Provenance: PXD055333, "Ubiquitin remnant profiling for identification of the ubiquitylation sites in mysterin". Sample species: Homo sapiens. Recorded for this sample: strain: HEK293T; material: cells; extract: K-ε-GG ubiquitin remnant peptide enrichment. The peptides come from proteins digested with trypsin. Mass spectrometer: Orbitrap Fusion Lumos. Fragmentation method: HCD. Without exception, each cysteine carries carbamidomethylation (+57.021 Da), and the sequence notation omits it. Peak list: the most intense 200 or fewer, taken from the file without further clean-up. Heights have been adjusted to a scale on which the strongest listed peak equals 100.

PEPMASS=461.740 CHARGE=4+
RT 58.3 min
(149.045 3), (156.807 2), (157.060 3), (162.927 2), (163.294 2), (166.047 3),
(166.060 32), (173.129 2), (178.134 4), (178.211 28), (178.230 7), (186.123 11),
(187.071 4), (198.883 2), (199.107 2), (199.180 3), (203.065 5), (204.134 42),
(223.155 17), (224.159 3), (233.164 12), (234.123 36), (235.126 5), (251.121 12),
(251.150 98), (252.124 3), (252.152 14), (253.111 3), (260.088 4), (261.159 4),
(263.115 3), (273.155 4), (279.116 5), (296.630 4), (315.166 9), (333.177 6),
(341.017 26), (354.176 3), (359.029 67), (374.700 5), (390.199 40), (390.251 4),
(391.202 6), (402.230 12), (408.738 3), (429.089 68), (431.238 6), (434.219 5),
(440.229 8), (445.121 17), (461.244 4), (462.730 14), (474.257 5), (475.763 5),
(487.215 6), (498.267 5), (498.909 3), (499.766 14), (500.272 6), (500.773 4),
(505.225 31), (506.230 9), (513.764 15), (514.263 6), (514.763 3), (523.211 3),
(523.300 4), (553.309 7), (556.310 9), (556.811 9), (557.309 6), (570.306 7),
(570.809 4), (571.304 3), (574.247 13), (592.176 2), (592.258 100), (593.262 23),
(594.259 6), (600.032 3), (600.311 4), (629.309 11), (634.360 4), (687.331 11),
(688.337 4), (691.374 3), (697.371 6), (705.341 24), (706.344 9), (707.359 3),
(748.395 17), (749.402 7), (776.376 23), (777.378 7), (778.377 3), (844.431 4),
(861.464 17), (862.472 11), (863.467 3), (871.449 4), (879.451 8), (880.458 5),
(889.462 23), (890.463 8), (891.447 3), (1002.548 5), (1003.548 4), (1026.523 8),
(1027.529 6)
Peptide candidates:
1) IHPTGK[GG]MFILSDGEGK (prob. 0.99)
Mods: a diglycine remnant of ubiquitin on K6; Theoretical neutral mass: 1842.9298 Da; Bonds covered: 9 of 15; Protein match: Replication protein A 14 kDa subunit (RPA3, P35244); Protein positions: 34-49; Observed mass: 1842.931 Da
Matched peaks: y(2)-H2O = 186.123 | internal GE = 187.071 | internal PT = 199.107 | internal SD = 203.065 | y(2) = 204.134 | a(2) = 223.155 | a(2) M+1 = 224.159 | internal FI-CO = 233.164 | internal MF-CO = 251.121 | b(2) = 251.150 | internal MF-CO M+1 = 252.124 | b(2) M+1 = 252.152 | internal SDG = 260.088 | internal FI = 261.159 | internal MF = 279.116 | y(6)^2 = 296.630 | y(3)-H2O = 315.166 | y(3) = 333.177 | y(4) = 390.199 | y(4) M+1 = 391.202 | b(4)-H2O = 431.238 | b(7)^2 = 440.229 | y(5)-H2O = 487.215 | internal PTGK[GG] = 498.267 | y(5) = 505.225 | y(5) M+1 = 506.230 | b(8)^2 = 513.764 | b(8)^2 M+1 = 514.263 | b(8)^2 M+2 = 514.763 | b(9)^2 = 570.306 | b(9)^2 M+1 = 570.809 | y(6)-H2O = 574.247 | y(6) = 592.258 | y(6) M+1 = 593.262 | y(6) M+2 = 594.259 | internal PTGK[GG]M = 629.309 | y(7)-H2O = 687.331 | y(7)-H2O M+1 = 688.337 | y(7) = 705.341 | y(7) M+1 = 706.344 | internal PTGK[GG]MF = 776.376 | internal PTGK[GG]MF M+1 = 777.378 | internal PTGK[GG]MF M+2 = 778.377 | b(7) = 879.451 | b(7) M+1 = 880.458 | b(8) = 1026.523 | b(8) M+1 = 1027.529